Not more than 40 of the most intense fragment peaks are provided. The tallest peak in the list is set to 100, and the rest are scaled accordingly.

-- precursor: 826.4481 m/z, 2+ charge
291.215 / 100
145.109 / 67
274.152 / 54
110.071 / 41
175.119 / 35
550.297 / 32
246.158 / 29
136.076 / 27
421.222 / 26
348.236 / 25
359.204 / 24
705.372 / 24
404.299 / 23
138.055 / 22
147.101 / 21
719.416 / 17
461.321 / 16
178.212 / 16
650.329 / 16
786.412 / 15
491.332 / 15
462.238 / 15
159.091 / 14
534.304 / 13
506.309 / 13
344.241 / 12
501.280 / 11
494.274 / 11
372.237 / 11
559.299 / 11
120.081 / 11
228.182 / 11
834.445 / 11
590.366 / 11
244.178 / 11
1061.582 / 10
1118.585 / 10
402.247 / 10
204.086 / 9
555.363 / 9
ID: (+144.10)-EFLGNLDNNSLK(+144.10) - 99%
PTMs: an iTRAQ 4-plex tag on the N-terminus and an iTRAQ 4-plex tag on K12; Chemical formula: C67[13C]6H118N18[15N]2O23; Calculated mass: 1650.8821 Da; Explained intensity: 49%; Protein match: Lactadherin (Mfge8, P21956); Protein positions: 259-270; Order not shown by the fragments: none
Peak labels: 291.215: y1 | 404.299: y2 | 491.332: y3 | 719.416: y5 | 834.445: y6 | 1061.582: y8 | 1118.585: y9 | 274.152: b1 | 421.222: b2 | 534.304: b3 | 705.372: b5 | 246.158: a1 | 506.309: a3 | 120.081: imm(F) | 145.109: tag ion

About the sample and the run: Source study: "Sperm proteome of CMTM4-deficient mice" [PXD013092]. The sample was sourced from Mus musculus. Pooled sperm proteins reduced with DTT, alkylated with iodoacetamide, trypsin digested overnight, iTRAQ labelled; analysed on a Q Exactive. Digestion: trypsin. MS instrument: Q Exactive.